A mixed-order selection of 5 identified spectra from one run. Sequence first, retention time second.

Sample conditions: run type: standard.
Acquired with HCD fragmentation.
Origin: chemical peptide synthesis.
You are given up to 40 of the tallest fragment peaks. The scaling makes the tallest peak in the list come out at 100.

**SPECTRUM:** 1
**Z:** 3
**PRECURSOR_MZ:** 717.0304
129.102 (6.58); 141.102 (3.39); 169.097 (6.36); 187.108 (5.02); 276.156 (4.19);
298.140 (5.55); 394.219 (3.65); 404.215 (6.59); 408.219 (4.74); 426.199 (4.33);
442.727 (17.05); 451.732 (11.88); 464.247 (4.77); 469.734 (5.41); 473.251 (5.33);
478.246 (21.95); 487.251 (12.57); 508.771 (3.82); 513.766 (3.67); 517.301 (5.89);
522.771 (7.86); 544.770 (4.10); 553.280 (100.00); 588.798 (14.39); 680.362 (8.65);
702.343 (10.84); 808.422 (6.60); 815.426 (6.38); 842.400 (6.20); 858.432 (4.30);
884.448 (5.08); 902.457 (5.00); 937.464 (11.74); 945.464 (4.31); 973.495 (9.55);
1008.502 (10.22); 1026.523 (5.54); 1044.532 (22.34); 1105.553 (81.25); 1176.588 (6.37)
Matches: {"VSGKSQDLSAAPAEQYLQEK": "99%"}
Annotated peaks:
- y1-H2O, 129.102
- b2-H2O, 169.097
- b2, 187.108
- y2, 276.156
- internal-PAE, 298.140
- y3, 404.215
- b8++, 408.219
- internal-PAEQ, 426.199
- b9-H2O++, 442.727
- b9++, 451.732
- b10-H2O++, 478.246
- b10++, 487.251
- b11-H2O++, 513.766
- y4, 517.301
- b11++, 522.771
- y9-NH3++, 544.770
- y9++, 553.280
- y10++, 588.798
- y5, 680.362
- b7, 702.343
- y6, 808.422
- b8, 815.426
- b9-H2O, 884.448
- b9, 902.457
- y7, 937.464
- b10, 973.495
- y8, 1008.502
- b11-H2O, 1026.523
- b11, 1044.532
- y9, 1105.553
- y10, 1176.588
tR = 30.9 min

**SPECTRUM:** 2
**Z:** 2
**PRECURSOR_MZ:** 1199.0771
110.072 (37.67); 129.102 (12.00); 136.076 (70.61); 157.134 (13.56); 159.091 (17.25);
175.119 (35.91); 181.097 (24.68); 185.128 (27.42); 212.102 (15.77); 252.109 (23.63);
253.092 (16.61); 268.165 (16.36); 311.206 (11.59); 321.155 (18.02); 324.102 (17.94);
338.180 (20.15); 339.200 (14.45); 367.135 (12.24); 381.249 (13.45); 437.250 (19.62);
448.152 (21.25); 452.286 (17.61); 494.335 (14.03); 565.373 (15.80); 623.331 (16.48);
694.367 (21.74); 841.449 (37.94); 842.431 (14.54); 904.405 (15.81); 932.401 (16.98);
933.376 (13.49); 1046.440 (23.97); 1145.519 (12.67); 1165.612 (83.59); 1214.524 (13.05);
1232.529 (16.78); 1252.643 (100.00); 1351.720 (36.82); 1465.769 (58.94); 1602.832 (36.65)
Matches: {"IAYC[Carbamidomethyl]TADHNVSPNIFAWVYR": "99%"}
Annotated peaks:
- imm H, 110.072
- imm Y, 136.076
- a2, 157.134
- imm W, 159.091
- y1, 175.119
- b2, 185.128
- internal-PN, 212.102
- internal-HN, 252.109
- internal-DH, 253.092
- y2-NH3, 321.155
- internal-YC[Carbamidomethyl], 324.102
- y2, 338.180
- internal-DHN, 367.135
- y3, 437.250
- internal-C[Carbamidomethyl]TAD, 448.152
- y4, 623.331
- y5, 694.367
- y6, 841.449
- a8, 904.405
- b8, 932.401
- b9, 1046.440
- b10, 1145.519
- y9, 1165.612
- b11-H2O, 1214.524
- b11, 1232.529
- y10, 1252.643
- y11, 1351.720
- y12, 1465.769
- y13, 1602.832
tR = 50.0 min

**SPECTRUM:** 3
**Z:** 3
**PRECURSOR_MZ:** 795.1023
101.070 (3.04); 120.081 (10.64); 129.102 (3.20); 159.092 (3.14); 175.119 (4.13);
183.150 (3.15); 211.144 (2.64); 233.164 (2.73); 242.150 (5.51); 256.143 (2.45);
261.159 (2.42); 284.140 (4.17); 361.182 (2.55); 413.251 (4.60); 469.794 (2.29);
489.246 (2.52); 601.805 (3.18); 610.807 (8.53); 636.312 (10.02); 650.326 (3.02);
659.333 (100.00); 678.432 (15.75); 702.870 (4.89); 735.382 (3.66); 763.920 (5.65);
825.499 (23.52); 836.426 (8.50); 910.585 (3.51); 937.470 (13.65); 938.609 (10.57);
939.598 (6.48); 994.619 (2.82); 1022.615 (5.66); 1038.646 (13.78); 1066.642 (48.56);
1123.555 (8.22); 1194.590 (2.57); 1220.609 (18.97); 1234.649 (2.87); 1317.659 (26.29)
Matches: {"TPRPIIFLQPPWTTVFQGER": "99%"}
Annotated peaks:
- imm Q, 101.070
- imm F, 120.081
- imm W, 159.092
- y1, 175.119
- internal-PI-CO, 183.150
- internal-PI, 211.144
- internal-IF-CO, 233.164
- internal-LQ, 242.150
- internal-PW-CO, 256.143
- internal-IF, 261.159
- internal-PW, 284.140
- y3, 361.182
- b7++, 413.251
- b8++, 469.794
- y4, 489.246
- y10-H2O++, 601.805
- y10++, 610.807
- y5, 636.312
- y11-H2O++, 650.326
- y11++, 659.333
- b6, 678.432
- y6, 735.382
- b7, 825.499
- y7, 836.426
- y8, 937.470
- a9, 1038.646
- b9, 1066.642
- y9, 1123.555
- y10, 1220.609
- y11, 1317.659
tR = 55.6 min

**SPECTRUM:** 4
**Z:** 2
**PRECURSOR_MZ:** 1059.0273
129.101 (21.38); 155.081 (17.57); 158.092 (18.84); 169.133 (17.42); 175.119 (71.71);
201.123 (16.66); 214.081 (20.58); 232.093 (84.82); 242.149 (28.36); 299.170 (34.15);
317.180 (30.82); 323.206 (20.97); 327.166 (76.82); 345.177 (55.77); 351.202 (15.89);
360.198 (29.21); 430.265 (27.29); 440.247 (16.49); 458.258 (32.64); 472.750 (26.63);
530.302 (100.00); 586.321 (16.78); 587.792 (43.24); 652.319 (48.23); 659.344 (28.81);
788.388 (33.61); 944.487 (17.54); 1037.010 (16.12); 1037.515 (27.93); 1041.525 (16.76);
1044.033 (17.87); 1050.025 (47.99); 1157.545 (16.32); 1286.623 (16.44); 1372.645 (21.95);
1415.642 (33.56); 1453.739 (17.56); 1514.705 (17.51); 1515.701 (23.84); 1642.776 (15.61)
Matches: {"SGSLLQVEETEREEGLGAGR": "99%"}
Annotated peaks:
- y1-NH3, 158.092
- y1, 175.119
- internal-SL, 201.123
- b3-H2O, 214.081
- b3, 232.093
- internal-LQ, 242.149
- internal-GLGA, 299.170
- a4, 317.180
- b4-H2O, 327.166
- b4, 345.177
- y4, 360.198
- a5, 430.265
- b5-H2O, 440.247
- b5, 458.258
- y6, 530.302
- b6, 586.321
- y11++, 587.792
- y12++, 652.319
- y7, 659.344
- y8, 788.388
- y9, 944.487
- precursor-H2O++, 1050.025
- y11-NH3, 1157.545
- y13-NH3, 1415.642
- y14-NH3, 1514.705
- y14-NH3 13C, 1515.701
- y15-NH3, 1642.776
tR = 34.3 min

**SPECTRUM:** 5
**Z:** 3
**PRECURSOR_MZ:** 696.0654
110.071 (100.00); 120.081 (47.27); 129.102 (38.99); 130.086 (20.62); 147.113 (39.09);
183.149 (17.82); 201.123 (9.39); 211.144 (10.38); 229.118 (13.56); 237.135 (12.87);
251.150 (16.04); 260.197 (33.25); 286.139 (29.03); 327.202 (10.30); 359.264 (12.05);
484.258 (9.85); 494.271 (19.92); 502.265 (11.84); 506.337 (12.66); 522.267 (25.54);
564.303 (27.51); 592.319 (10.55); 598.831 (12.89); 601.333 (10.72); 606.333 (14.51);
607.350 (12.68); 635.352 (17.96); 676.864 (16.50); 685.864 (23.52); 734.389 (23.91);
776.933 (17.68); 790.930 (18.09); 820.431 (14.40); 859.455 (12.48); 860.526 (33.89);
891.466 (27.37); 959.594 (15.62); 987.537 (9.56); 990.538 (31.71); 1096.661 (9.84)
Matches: {"IDGVHLGQAVHVSGPIFVLK": "99%"}
Annotated peaks:
- imm H, 110.071
- imm F, 120.081
- y1-H2O, 129.102
- y1-NH3, 130.086
- y1, 147.113
- internal-PI-CO, 183.149
- a2, 201.123
- internal-PI, 211.144
- b2, 229.118
- internal-VH, 237.135
- internal-HL, 251.150
- y2, 260.197
- b3, 286.139
- y3, 359.264
- a5, 494.271
- y4, 506.337
- b5, 522.267
- b11++, 564.303
- b6, 635.352
- b14-H2O++, 676.864
- b14++, 685.864
- b15++, 734.389
- b16++, 790.930
- b8, 820.431
- y8, 860.526
- b9, 891.466
- y9, 959.594
- b10, 990.538
- y10, 1096.661
tR = 44.6 min